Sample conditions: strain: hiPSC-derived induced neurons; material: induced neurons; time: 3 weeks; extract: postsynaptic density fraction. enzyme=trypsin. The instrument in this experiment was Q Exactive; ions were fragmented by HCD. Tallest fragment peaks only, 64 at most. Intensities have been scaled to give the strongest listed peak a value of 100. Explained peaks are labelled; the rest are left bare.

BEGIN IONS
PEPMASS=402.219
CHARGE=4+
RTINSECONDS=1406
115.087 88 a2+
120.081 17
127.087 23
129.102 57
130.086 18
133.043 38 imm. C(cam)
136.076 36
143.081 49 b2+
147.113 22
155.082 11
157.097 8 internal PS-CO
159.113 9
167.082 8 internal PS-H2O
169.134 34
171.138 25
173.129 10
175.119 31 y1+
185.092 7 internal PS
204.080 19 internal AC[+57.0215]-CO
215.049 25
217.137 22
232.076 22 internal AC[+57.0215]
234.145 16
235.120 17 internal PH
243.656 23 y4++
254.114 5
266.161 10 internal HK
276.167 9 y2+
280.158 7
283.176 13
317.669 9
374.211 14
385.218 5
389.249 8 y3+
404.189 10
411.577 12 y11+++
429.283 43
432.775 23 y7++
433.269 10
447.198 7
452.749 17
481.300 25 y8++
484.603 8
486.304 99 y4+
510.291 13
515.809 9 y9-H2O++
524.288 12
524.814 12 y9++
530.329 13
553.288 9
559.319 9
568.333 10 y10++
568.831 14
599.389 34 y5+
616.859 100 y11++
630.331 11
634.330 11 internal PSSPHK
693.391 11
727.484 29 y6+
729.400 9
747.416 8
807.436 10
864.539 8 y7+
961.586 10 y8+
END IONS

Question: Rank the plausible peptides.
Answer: AAAC[+57.0215]PSSPHKIPLTR
P(correct): 99%

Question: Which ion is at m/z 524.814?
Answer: The peak at m/z 524.814 belongs to y9++, i.e. the last 9 residues (SPHKIPLTR), charge 2+.

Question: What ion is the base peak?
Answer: For m/z 616.859, the assignment is y11++: the last 11 residues (PSSPHKIPLTR), charge 2+.